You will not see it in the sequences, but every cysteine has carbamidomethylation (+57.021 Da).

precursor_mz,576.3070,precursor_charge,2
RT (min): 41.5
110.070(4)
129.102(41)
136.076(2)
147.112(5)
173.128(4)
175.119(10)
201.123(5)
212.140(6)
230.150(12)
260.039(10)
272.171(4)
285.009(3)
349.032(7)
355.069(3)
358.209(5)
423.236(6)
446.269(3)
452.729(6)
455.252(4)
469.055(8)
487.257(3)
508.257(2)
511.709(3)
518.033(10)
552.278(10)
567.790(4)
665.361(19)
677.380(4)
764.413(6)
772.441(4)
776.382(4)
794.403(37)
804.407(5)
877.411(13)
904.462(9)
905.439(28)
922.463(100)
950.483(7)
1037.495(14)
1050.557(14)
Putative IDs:
#1 TKQEIETFR	99%
Modified residues: none; Molecular formula: C50H82N14O17; Theoretical neutral mass: 1150.5982 Da; Bonds covered: 7 of 8; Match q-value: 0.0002; From protein: Meiosis-specific nuclear structural protein 1 (g.12365, A0A1B6FJ99)
Ion assignments: 175.12 = y1; 212.14 = b2-18; 230.15 = b2; 358.21 = b3; 423.24 = y3; 452.73 = y7-18(2+); 552.28 = y4; 567.79 = parent-17(2+); 665.36 = y5; 794.40 = y6; 905.44 = y7-17; 922.46 = y7; 1050.56 = y8

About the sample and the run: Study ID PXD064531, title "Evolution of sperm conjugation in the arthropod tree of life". The enzyme used for digestion was trypsin. Source instrument: Orbitrap Fusion Lumos.